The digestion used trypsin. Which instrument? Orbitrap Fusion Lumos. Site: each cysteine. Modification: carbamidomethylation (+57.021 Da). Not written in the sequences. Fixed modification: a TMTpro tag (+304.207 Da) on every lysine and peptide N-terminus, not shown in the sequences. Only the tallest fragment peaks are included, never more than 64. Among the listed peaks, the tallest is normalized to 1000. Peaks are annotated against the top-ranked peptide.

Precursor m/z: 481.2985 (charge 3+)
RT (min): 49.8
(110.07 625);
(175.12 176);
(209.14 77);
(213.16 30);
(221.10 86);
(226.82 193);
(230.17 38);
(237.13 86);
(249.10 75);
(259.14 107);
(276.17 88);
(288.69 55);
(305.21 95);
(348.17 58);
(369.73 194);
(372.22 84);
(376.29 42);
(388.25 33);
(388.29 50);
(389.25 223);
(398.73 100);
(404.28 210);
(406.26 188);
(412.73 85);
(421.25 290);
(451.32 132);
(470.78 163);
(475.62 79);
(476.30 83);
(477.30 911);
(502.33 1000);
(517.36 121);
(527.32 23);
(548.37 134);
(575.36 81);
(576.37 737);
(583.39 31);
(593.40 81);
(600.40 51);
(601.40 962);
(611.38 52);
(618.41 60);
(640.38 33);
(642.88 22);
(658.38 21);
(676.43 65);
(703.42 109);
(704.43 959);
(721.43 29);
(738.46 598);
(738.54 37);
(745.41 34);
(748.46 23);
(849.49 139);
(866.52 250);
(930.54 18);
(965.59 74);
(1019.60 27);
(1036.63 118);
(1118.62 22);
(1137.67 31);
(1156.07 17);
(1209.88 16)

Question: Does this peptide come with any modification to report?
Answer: Modifications to report: none.

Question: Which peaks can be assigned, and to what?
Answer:
175.12 y1
276.17 y2
389.25 y3
502.33 y4
601.40 y5
738.46 y6
369.73 y6²⁺
866.52 y7
965.59 y8
1036.63 y9
406.26 b1
477.30 b2
576.37 b3
704.43 b4
421.25 b5²⁺
470.78 b6²⁺
527.32 b7²⁺
259.14 y2-NH3
372.22 y3-NH3
583.39 y5-H2O
721.43 y6-NH3
849.49 y7-NH3
1019.60 y9-NH3
412.73 b5-NH3²⁺
548.37 a3
676.43 a4
475.62 prec-NH3³⁺
209.14 internal-HV-CO
213.16 internal-VI
237.13 internal-HV
110.07 immonium H
305.21 intact tag

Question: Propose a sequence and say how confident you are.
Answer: TAVQHVILTR (99%)

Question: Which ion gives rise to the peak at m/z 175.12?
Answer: The signal at m/z 175.12 corresponds to y1, namely the last residue (R), charge 1+.

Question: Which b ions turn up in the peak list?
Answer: b1, b2, b3, b4, b5, b6 and b7.

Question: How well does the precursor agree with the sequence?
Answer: We calculate m/z 481.2985, so the error is 0.0 ppm.

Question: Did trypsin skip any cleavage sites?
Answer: No site was missed.